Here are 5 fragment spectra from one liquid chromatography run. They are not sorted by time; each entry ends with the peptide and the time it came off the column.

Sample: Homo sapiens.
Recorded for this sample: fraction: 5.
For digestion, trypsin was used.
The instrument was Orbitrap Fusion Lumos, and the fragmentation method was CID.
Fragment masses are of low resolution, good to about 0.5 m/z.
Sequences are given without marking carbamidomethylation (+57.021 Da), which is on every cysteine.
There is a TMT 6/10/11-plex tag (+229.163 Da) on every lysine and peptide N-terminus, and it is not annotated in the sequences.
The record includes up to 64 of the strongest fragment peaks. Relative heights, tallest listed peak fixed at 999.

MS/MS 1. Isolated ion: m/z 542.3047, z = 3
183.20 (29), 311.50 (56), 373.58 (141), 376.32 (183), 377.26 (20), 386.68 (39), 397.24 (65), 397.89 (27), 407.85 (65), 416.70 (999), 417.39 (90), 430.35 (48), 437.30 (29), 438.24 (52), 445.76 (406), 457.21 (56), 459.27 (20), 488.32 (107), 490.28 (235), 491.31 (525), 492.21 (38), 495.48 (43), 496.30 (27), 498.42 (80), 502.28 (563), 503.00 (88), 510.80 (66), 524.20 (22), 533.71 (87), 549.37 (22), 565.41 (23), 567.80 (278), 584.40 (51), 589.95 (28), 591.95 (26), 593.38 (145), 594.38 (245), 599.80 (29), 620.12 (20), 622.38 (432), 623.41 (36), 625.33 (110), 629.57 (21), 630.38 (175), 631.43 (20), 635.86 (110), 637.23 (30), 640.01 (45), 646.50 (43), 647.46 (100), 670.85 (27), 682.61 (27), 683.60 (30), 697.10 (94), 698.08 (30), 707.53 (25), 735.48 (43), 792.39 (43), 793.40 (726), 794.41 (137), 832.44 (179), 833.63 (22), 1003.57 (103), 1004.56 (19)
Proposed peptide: SAEIYPIMDK
Confidence: 99%
Also possible: none found
Interpreted peaks:
ion	m/z
y1	376.32
y1 M+1	377.26
b5^2+	397.24
y5^2+	416.70
b6^2+	445.76
y2	491.31
y2 M+1	492.21
y6^2+	498.42
b7^2+	502.28
b8^2+	567.80
y3	622.38
y3 M+1	623.41
b9^2+	625.33
b4	630.38
b4 M+1	631.43
y4	735.48
b5	793.40
b5 M+1	794.41
y5	832.44
y5 M+1	833.63
b7	1003.57
b7 M+1	1004.56
Recorded at 86.5 min

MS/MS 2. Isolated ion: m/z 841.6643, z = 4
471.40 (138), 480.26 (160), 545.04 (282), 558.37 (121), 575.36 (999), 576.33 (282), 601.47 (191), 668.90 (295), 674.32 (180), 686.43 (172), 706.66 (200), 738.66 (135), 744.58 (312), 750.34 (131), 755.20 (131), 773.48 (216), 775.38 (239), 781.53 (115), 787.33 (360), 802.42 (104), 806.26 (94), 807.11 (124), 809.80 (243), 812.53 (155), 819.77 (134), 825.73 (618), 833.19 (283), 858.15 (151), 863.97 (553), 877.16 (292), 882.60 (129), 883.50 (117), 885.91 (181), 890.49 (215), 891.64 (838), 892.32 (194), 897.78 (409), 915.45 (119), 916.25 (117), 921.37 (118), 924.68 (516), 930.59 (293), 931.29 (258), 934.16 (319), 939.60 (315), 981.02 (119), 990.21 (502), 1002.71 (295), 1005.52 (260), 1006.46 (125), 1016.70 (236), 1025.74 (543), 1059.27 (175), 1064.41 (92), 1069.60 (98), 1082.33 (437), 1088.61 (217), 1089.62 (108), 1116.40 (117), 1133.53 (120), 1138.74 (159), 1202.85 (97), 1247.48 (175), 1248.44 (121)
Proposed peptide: SLQQSWELLATHENHLNQDDTVPESSR
Confidence: 99%
Also possible: none found
Interpreted peaks:
ion	m/z
b3	558.37
y5	575.36
y5 M+1	576.33
y6	674.32
b4	686.43
b17^3+	744.58
b5	773.48
y7	775.38
b18^3+	787.33
b12^2+	812.53
b19^3+	825.73
b20^3+	863.97
b13^2+	877.16
y8	890.49
b21^3+	897.78
b14^2+	934.16
y16^2+	939.60
y17^2+	990.21
b15^2+	1002.71
y9	1005.52
y9 M+1	1006.46
y26^3+ or y18-18^2+	1016.70
y18^2+	1025.74
b16^2+	1059.27
y19^2+	1082.33
b7	1088.61
b7 M+1	1089.62
y10	1133.53
y20^2+	1138.74
y11	1247.48
y11 M+1	1248.44
Recorded at 91.9 min

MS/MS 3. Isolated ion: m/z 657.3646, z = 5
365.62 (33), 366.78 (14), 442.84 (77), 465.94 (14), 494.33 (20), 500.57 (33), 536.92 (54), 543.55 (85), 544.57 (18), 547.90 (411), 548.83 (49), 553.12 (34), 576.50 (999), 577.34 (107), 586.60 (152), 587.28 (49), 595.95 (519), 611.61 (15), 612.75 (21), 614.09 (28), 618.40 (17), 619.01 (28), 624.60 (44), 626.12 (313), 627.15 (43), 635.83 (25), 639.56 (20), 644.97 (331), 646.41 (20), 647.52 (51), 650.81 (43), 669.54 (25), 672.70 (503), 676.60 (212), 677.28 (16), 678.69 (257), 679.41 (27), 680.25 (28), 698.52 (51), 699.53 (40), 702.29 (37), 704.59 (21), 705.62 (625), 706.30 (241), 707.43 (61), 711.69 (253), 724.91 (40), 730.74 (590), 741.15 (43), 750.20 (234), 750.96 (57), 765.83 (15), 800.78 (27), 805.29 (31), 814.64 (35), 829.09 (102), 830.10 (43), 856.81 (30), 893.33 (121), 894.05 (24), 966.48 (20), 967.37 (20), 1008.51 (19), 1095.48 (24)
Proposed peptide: YKGQHVPGSPFQFTVGPLGEGGAHK
Confidence: 99%
Also possible: none found
Interpreted peaks:
ion	m/z
y9^2+	547.90
y10^2+	576.50
b6^2+	586.60
b12^3+	595.95
y11^2+	626.12
b13^3+	644.97
y18^3+	672.70
y12^2+	676.60
b14^3+	678.69
y5	698.52
b15^3+	711.69
b16^3+	730.74
y13^2+	750.20
b11^2+	829.09
b12^2+	893.33
Recorded at 87.0 min

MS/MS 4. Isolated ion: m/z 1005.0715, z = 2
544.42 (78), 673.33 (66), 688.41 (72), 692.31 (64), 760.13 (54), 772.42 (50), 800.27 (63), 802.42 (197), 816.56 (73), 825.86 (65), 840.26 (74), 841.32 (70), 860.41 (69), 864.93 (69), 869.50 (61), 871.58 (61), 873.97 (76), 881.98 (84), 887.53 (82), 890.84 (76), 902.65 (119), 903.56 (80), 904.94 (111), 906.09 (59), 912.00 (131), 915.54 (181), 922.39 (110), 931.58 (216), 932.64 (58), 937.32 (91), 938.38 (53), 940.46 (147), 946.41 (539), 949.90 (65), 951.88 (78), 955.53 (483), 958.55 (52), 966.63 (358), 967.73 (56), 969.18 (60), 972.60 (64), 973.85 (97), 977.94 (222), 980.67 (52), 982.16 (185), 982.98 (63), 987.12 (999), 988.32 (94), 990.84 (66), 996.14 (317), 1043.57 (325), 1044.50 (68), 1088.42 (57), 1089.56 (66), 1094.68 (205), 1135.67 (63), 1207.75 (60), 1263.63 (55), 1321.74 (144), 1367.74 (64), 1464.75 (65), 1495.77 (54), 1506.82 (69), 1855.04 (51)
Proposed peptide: SGENANIQPNIQLILR
Confidence: 99%
Also possible: none found
Interpreted peaks:
ion	m/z
b5	688.41
b6	802.42
y7	869.50
a7	887.53
b7	915.54
y8	966.63
y8 M+1	967.73
parent-18^2+	996.14
b8	1043.57
b8 M+1	1044.50
y9	1094.68
y10	1207.75
y11	1321.74
b11	1367.74
b12	1495.77
y13	1506.82
Recorded at 101.5 min

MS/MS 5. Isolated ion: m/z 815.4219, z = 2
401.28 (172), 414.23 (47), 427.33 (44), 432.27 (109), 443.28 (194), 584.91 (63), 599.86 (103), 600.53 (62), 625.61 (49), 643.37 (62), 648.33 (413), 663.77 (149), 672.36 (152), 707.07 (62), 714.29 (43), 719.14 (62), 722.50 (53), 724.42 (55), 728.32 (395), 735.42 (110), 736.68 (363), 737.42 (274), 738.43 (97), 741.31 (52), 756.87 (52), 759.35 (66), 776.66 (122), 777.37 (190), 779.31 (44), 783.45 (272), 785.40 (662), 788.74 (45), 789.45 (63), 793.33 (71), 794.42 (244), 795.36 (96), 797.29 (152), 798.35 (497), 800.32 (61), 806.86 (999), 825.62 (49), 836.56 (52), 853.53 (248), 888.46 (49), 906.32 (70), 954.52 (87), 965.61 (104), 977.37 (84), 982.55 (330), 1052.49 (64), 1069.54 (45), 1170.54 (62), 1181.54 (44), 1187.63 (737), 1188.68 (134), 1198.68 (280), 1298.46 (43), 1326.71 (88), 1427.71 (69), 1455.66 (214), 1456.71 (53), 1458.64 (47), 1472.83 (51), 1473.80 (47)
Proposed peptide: GRPLAEESEQER
Confidence: 99%
Also possible: none found
Interpreted peaks:
ion	m/z
y3-18	414.23
b6^2+	427.33
y3	432.27
b2	443.28
b9^2+	599.86
y5	648.33
y11^2+	672.36
b5	724.42
b11^2+	728.32
y6-18	759.35
y6	777.37
parent-18^2+	806.86
a6	825.62
b6-17	836.56
b6	853.53
y7-18	888.46
y7	906.32
b7-17	965.61
y8	977.37
b7	982.55
b8-17	1052.49
b8	1069.54
y10-17	1170.54
b9-17	1181.54
y10	1187.63
y10 M+1	1188.68
b9	1198.68
b10	1326.71
a11	1427.71
b11	1455.66
b11 M+1	1456.71
Recorded at 17.6 min